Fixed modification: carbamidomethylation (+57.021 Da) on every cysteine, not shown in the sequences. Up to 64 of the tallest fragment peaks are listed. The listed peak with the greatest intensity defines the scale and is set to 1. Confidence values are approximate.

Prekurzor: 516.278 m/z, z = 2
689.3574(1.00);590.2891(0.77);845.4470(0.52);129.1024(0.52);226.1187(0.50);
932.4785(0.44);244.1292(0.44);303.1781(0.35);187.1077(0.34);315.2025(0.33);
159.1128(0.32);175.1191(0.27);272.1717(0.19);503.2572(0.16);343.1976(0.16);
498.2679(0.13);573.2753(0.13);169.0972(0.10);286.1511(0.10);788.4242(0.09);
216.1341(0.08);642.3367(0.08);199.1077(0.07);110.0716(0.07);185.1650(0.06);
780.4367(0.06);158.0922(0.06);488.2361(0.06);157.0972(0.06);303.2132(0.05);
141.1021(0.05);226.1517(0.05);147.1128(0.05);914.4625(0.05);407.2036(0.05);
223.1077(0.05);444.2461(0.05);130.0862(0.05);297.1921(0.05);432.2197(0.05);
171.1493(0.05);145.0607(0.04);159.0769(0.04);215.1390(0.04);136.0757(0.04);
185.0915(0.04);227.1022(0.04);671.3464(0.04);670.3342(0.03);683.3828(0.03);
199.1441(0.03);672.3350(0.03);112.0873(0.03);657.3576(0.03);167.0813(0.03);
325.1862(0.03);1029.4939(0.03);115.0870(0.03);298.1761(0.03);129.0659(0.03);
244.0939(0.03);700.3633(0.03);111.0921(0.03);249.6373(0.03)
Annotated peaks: R-NH3 immonium 112.0873 | GV-CO internal 129.1024 | SG internal 145.0607 | GV internal 157.0972 | y1-NH3 158.0922 | SA internal 159.0769 | a2 159.1128 | b2-H2O 169.0972 | VV-CO internal 171.1493 | y1 175.1191 | b2 187.1077 | VV internal 199.1441 | a3 216.1341 | b3-H2O 226.1187 | b3 244.1292 | y2-NH3 286.1511 | y2 303.1781 | a4 315.2025 | b4-H2O 325.1862 | b4 343.1976 | y3 432.2197 | y4 503.2572 | y5 590.2891 | y6-H2O 671.3464 | y6-NH3 672.3350 | y6 689.3574 | y7 788.4242 | y8 845.4470 | y9-H2O 914.4625 | y9 932.4785
Proposed peptides: {"VSGVVSAEQR": "99%"}
Modifications: none
Intensity explained: 80%
Bonds covered: 9 of 9

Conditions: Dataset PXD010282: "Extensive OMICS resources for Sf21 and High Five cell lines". Organisms in this study: Spodoptera frugiperda and Trichoplusia ni. The sample: strain: Sf21; material: cells; extract: tryptic peptides, high pH reversed-phase prefractionated; method: MaxQuant Andromeda peak list, HCD FTMS. Cleaved with trypsin. Multiply charged fragments may be listed at their singly charged m/z, since the data were charge-deconvoluted.